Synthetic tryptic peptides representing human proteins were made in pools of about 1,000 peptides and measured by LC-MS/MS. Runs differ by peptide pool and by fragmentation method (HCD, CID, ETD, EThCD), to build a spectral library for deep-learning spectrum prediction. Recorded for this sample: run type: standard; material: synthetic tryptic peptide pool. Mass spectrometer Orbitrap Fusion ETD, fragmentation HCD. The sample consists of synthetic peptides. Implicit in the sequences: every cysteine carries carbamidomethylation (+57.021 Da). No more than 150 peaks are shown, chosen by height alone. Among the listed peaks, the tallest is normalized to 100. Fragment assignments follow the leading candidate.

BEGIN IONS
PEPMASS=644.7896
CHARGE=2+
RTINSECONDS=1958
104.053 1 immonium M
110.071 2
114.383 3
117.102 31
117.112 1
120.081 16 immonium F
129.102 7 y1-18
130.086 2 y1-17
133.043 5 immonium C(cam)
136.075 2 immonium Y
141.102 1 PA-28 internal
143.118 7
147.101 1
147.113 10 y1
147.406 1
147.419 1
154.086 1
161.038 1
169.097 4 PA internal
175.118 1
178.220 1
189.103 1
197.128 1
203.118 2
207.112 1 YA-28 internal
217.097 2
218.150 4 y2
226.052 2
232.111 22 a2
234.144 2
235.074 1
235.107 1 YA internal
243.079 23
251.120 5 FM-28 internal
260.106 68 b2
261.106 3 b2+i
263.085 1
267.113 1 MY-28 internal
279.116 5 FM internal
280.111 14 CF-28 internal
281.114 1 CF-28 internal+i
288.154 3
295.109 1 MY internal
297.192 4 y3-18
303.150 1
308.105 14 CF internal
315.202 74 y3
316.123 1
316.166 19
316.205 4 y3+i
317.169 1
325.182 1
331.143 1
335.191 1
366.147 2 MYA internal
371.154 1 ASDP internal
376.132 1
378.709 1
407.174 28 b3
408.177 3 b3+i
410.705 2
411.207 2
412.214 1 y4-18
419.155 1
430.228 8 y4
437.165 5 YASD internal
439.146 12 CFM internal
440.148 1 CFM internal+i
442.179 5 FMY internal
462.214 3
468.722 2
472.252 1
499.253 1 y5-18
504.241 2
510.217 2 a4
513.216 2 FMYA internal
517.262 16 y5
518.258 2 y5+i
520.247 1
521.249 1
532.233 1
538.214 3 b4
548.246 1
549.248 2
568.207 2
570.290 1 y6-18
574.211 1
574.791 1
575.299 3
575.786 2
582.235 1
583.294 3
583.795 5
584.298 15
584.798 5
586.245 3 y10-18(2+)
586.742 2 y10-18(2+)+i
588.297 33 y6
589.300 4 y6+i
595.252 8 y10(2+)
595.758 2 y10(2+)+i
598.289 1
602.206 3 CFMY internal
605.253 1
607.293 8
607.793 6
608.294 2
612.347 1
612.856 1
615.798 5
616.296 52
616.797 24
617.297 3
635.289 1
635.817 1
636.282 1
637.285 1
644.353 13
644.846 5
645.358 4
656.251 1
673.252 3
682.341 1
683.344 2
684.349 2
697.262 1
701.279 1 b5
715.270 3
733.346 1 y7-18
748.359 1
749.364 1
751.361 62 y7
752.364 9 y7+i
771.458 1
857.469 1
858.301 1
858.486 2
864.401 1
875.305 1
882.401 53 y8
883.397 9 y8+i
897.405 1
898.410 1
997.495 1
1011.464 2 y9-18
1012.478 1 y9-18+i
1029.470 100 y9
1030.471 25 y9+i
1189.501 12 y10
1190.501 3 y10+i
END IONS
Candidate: VCFMYASDPAK
Estimated confidence: 99%
Runners-up: none close
Modifications: only the fixed ones | Molecular formula: C57H85N13O17S2 | Precursor error: +1.4 ppm | Bond coverage: 10 of 10 | Precursor neutral mass: 1287.565 Da